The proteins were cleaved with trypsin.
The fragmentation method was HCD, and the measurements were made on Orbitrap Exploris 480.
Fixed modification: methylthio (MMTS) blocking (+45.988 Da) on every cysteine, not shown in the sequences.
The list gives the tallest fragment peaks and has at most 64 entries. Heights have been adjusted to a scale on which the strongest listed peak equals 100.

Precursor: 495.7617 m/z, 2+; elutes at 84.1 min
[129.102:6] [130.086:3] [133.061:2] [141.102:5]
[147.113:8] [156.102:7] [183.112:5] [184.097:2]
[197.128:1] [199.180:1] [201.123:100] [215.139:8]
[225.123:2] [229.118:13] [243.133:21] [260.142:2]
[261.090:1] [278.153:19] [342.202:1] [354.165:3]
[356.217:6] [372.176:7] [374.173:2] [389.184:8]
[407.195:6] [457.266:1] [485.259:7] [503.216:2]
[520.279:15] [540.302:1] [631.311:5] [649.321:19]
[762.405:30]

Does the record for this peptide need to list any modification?
None to report.

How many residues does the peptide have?
It has 8 residues.

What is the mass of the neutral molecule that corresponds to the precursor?
Subtract 1.00728 from the m/z and multiply the result by 2: 989.509 Da.

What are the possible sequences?
DIIELEMK (99%)

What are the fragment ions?
147.113,y1
278.153,y2
407.195,y3
520.279,y4
649.321,y5
762.405,y6
229.118,b2
342.202,b3
129.102,y1-H2O
130.086,y1-NH3
260.142,y2-H2O
389.184,y3-H2O
631.311,y5-H2O
201.123,a2
215.139,int(IE-CO)
225.123,int(IE-H2O)
243.133,int(IE)
261.090,int(EM)
354.165,int(ELE-H2O)
356.217,int(IIE)
372.176,int(ELE)
374.173,int(LEM)
485.259,int(IELE)
503.216,int(ELEM)

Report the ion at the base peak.
m/z 201.123 = a2; the first 2 residues (DI), charge 1+, minus CO.

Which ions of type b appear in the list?
b2 and b3.

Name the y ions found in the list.
y1, y2, y3, y4, y5 and y6.

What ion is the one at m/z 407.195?
What appears at m/z 407.195 is y3, namely the last 3 residues (EMK), charge 1+.